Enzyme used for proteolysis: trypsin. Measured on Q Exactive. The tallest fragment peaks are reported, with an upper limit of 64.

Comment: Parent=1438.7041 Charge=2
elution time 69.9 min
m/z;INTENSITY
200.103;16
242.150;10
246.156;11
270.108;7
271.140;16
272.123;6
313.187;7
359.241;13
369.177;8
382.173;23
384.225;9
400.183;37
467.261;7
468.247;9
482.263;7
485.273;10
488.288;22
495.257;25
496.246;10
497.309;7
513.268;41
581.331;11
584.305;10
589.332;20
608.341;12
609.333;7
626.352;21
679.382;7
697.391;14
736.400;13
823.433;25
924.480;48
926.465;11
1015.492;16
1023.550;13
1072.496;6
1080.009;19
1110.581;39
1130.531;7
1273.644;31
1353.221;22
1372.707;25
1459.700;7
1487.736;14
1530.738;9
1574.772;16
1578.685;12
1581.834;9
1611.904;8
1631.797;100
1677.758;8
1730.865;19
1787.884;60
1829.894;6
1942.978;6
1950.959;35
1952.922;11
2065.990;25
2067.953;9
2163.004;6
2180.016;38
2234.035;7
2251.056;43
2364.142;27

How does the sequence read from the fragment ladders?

The precursor m/z of 1438.7041 at charge 2+ translates to a neutral mass of 2875.394 Da.

y ions: C-terminus first, starting mass water plus a proton (19.018):
y2 246.156: +227.138 = a gap (could be A + R, or L/I + N, or Q + V, in either order)
y3 359.241: +113.085 = L/I
y4 488.288: +129.047 = E
y5 589.332: +101.044 = T
y6 736.400: +147.068 = F
y7 823.433: +87.033 = S
y8 924.480: +101.047 = T
y9 1023.550: +99.070 = V
y10 1110.581: +87.031 = S
y11 1273.644: +163.063 = Y
y12 1372.707: +99.063 = V
y13 1487.736: +115.029 = D
y14 1574.772: +87.036 = S
y15 1631.797: +57.025 = G
y16 1730.865: +99.068 = V
y17 1787.884: +57.019 = G
y18 1950.959: +163.075 = Y
y19 2065.990: +115.031 = D
y20 2180.016: +114.026 = N
y21 2251.056: +71.040 = A
y22 2364.142: +113.086 = L/I
From the final y ion to the whole peptide (MH+): 512.26 = residues left unassigned

From the N-terminus, the b series, with one proton (1.007) as its origin:
b 272.123: +271.116 = a gap (could be D + R, in either order)
b 400.183: +128.060 = Q
b 513.268: +113.085 = L/I
b 626.352: +113.084 = L/I
b 697.391: +71.039 = A
b 926.465: +229.074 = a gap (could be D + N, in either order)
b 1952.922: +1026.457 = residues left unassigned

These singly charged ions give only part of the sequence: [gap 271.116]QLLANDYGVGSDVYSVTSFTEL[gap 227.138]. I and L are not distinguished.

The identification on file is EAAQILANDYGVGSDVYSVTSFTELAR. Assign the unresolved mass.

271.116 = EAA (calculated 271.117)
227.138 = AR (calculated 227.138)
The peptide's calculated mass is 2875.388 Da.

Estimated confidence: very strong
Identified fragments: internal AQ (200.103); internal QI (242.150); y2 (246.156); internal AAQ (271.140); b3 (272.123); internal AQI (313.187); y3 (359.241); b4-H2O (382.173); internal AAQI (384.225); b4 (400.183); a5 (485.273); y4 (488.288); b5-H2O (495.257); b5-NH3 (496.246); b5 (513.268); y5 (589.332); b6-H2O (608.341); b6 (626.352); b7-H2O (679.382); b7 (697.391); y6 (736.400); y7 (823.433); y8 (924.480); b9 (926.465); y9 (1023.550); b10-NH3 (1072.496); y10 (1110.581); y11 (1273.644); y12 (1372.707); y13 (1487.736); y14 (1574.772); y15 (1631.797); y16 (1730.865); y17 (1787.884); y18 (1950.959); b19 (1952.922); y19 (2065.990); y20-NH3 (2163.004); y20 (2180.016); y21-NH3 (2234.035); y21 (2251.056); y22 (2364.142)